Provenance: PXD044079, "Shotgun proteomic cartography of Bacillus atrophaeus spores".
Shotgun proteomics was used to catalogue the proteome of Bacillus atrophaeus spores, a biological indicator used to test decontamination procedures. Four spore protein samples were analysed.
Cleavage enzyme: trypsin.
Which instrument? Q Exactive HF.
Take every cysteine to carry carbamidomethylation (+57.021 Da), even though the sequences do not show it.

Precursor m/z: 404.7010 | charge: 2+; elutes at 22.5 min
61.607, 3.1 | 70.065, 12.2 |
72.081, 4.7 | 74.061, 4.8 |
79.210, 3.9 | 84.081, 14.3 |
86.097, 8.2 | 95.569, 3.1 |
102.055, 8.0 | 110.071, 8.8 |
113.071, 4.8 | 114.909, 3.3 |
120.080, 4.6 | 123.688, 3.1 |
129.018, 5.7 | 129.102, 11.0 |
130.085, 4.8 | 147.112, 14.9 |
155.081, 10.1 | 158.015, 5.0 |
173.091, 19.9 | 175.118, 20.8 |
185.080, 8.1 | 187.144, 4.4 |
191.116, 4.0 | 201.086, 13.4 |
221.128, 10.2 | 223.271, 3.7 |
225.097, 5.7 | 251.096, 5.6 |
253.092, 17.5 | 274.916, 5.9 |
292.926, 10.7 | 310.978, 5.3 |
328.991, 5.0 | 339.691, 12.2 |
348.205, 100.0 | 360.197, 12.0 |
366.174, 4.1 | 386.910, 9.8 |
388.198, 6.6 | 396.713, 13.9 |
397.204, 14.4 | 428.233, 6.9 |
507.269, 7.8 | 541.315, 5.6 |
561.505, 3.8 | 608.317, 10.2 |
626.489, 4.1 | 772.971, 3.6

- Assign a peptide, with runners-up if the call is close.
  * AETFGQR (0.95)

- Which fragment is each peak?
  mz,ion
175.118,y1
360.197,y3
507.269,y4
608.317,y5
201.086,b2
173.091,a2
74.061,immonium T
102.055,immonium E
120.080,immonium F

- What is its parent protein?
  Ribosomal RNA small subunit methyltransferase G (gidB, A0ABM5M3D8), residues 128 to 134.

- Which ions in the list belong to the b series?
  b2.

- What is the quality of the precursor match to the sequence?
  With a calculated m/z of 404.7010, the error comes to -0.1 ppm.

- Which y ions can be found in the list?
  y1, y3, y4 and y5.